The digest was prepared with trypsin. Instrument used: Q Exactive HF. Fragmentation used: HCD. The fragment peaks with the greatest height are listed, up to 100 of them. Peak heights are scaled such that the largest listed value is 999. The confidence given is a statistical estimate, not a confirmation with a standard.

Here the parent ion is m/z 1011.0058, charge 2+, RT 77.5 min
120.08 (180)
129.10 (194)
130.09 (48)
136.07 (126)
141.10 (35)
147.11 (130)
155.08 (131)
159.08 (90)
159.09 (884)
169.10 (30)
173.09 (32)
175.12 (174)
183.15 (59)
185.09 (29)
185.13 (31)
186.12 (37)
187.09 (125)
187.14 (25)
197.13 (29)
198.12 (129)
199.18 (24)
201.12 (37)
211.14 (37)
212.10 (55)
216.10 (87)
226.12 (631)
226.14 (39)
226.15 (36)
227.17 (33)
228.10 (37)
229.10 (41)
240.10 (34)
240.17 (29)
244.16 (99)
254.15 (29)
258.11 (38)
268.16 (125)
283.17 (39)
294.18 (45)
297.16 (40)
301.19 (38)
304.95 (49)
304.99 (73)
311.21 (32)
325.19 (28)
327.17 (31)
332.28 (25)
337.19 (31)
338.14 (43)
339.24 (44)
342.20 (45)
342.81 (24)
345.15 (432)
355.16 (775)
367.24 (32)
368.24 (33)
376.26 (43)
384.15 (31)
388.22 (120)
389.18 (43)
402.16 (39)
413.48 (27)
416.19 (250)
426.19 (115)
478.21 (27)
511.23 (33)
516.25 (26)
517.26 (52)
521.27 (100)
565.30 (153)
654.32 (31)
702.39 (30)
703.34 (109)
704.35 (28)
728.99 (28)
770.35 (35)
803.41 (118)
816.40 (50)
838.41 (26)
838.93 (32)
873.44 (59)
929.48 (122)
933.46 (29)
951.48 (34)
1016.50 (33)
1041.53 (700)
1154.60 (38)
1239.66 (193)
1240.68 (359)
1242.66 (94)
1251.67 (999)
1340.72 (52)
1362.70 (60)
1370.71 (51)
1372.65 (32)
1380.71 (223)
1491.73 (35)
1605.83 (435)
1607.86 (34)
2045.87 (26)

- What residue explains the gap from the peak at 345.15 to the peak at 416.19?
  The gap comes to 71.04. The residue that fits is alanine (A), residue mass 71.04.

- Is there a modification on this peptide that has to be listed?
  None.

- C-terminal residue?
  Lysine (K)

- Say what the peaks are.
  1251.67 = y12, 159.09 = W immonium, 355.16 = internal PQE, 1041.53 = y10, 226.12 = internal PQ, 1605.83 = y15, 345.15 = b3, 416.19 = b4, 1380.71 = y13, 129.10 = y1-H2O, 155.08 = internal GP, 147.11 = y1, 198.12 = internal PQ-CO, 388.22 = y4, 803.41 = y15 2+, 426.19 = internal APQE, 703.34 = y6, 521.27 = y10 2+, 244.16 = y2, 159.08 = b2, 1362.70 = y13-H2O, 873.44 = y8, 183.15 = internal PL-CO, 517.26 = y5, 130.09 = y1-NH3, 297.16 = internal APQ, 283.17 = y3-H2O, 301.19 = y3, 258.11 = internal QE, 1154.60 = y11, 211.14 = internal PL, 226.15 = y2-H2O, 141.10 = internal AP-CO, 770.35 = b7, 1491.73 = y14-NH3, 240.10 = internal QE-H2O, 838.93 = y16 2+, 654.32 = internal PAGLWE, 169.10 = internal AP

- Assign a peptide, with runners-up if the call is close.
  - SAWAPQEPLPAGLWESGPK - 99%

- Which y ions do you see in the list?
  y1, y2, y3, y4, y5, y6, y8, y10, y11, y12, y13, y15 and y16.